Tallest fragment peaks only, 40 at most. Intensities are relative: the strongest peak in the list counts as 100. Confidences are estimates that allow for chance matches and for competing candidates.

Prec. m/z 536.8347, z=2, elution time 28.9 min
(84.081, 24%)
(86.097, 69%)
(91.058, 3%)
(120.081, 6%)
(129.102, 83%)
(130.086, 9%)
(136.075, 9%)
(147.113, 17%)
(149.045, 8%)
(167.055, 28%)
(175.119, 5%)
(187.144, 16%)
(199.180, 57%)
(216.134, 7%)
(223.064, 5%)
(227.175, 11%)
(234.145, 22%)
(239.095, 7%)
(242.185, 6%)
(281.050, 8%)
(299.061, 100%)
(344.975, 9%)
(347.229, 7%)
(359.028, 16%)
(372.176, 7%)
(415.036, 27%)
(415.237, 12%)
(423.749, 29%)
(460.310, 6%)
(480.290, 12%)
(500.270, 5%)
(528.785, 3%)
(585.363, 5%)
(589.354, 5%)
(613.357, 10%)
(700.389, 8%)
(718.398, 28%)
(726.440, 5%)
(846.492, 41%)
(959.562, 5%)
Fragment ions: y1 147.113; y2 234.145; y3 347.229; y4 460.310; y5 589.354; y6 718.398; y7 846.492; y7^2+ 423.749; y8^2+ 480.290; b2 227.175; b5 613.357; b6 726.440; y1-H2O 129.102; y1-NH3 130.086; y2-H2O 216.134; y6-H2O 700.389; y7-NH3^2+ 415.237; a2 199.180; a5 585.363; internal LK 242.185; internal EEL 372.176; internal LKEE 500.270; imm(K-NH3) 84.081; imm(L/I) 86.097
Rank 1: LLKEELLSK
Conf.: 0.99
Alternative assignments: -
Modifications: none | Molecular formula: C49H89N11O15 | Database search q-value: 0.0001 | Protein match: 6-phosphogluconolactonase (ASPBRDRAFT_52938, A0A1L9UTU5) | Species: Aspergillus brasiliensis

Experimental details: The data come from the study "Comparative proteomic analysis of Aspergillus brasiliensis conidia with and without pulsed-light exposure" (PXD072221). The specimen is from Aspergillus brasiliensis CBS 101740. Sample details: strain: CBS 101740; material: conidia; treatment: pulsed light; dose: 1.24 J/cm2. The protease here was trypsin. Source instrument: Q Exactive HF.